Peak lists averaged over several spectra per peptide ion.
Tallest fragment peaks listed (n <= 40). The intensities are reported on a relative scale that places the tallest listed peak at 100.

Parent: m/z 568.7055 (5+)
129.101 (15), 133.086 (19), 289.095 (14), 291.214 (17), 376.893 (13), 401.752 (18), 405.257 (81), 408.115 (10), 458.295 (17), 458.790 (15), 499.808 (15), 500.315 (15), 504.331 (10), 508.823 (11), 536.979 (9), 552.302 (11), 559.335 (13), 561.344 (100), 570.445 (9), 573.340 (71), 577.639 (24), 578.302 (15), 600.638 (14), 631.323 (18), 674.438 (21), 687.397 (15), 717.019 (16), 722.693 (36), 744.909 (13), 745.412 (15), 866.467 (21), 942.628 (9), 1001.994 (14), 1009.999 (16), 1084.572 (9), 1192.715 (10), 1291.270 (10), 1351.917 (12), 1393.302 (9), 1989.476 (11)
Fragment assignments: 291.214 (y1), 405.257 (y2), 504.331 (y3), 561.344 (y4), 674.438 (y5), 401.752 (b5++), 458.295 (b6++), 508.823 (b7++), 573.340 (b8++), 687.397 (b10++), 744.909 (b11++), 1009.999 (b15++), 499.808 (b7-H2O++), 500.315 (b7-NH3++), 289.095 (int(QC[+57.0215])), 458.790 (b6++ M+1), 745.412 (b11++ M+1)
Best match: [+144.1021]-K[+144.1021]LNASLTELDDNQC[+57.0215]QFLGVNK[+144.1021]
Confidence in the match: 99%
Modifications: an iTRAQ 4-plex tag on the N-terminus, an iTRAQ 4-plex tag on K1, carbamidomethylation on C14 and an iTRAQ 4-plex tag on K21 | Calculated mass: 2838.4911 Da | Explained intensity: 59% | Bonds covered: 12 of 20 | Protein match: Adenosylhomocysteinase (PFE1050w, P50250) | Protein positions: 448-468 | Protein's organism: Plasmodium falciparum | Stretches of unproven order: K1-S5, L9-D10, N12-Q15

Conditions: The biological material was derived from Plasmodium falciparum. Peptides were fragmented with HCD.